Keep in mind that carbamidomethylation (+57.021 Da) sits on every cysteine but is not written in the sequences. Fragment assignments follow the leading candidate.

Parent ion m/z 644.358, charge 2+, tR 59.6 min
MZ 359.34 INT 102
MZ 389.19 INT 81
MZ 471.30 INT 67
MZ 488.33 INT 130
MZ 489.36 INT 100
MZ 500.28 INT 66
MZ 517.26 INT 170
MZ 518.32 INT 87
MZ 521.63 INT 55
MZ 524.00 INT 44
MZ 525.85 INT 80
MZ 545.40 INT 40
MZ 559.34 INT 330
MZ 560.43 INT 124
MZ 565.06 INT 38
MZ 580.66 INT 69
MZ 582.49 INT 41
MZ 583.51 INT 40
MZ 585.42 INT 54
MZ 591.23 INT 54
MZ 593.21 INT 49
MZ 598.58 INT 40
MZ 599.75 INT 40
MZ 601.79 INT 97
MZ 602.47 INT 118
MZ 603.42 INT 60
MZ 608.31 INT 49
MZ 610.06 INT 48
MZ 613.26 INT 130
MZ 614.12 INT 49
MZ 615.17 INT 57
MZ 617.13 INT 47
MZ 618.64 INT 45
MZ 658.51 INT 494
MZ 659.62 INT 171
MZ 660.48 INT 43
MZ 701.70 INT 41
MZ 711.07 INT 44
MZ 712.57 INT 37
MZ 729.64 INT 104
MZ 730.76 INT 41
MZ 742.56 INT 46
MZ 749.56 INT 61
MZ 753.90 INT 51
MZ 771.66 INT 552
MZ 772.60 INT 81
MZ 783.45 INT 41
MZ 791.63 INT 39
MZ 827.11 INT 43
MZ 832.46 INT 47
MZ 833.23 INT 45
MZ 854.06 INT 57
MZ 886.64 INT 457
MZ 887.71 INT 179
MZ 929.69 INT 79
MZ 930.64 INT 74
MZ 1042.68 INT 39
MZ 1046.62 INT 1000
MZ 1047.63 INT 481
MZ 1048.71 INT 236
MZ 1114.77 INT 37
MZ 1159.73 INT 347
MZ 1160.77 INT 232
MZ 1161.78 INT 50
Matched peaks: 359.34 (y3+), 471.30 (y4-NH3+), 488.33 (y4+), 500.28 (b4-NH3+), 517.26 (b4+), 559.34 (y5+), 560.43 (y5+ isotope), 602.47 (a5+), 658.51 (y6+), 659.62 (y6+ isotope), 712.57 (b6-NH3+), 729.64 (b6+), 730.76 (b6+ isotope), 771.66 (y7+), 772.60 (y7+ isotope), 783.45 (b7-NH3+), 886.64 (y8+), 887.71 (y8+ isotope), 929.69 (b8+), 1042.68 (b9+), 1046.62 (y9+), 1047.63 (y9+ isotope), 1159.73 (y10+), 1160.77 (y10+ isotope)
Hits:
1. KICDIVAELAR, probability 0.99
Modified residues: only the fixed ones | Chemical formula: C55H98N16O17S | Matched intensity: 69% | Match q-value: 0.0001 | Organism: Gallus gallus | Stretches of unproven order: A10-R11

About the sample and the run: Species: Gallus gallus. The proteins were cleaved with trypsin. Acquisition instrument: LTQ Orbitrap Velos. The fragment scans are low resolution (about ±0.5 m/z).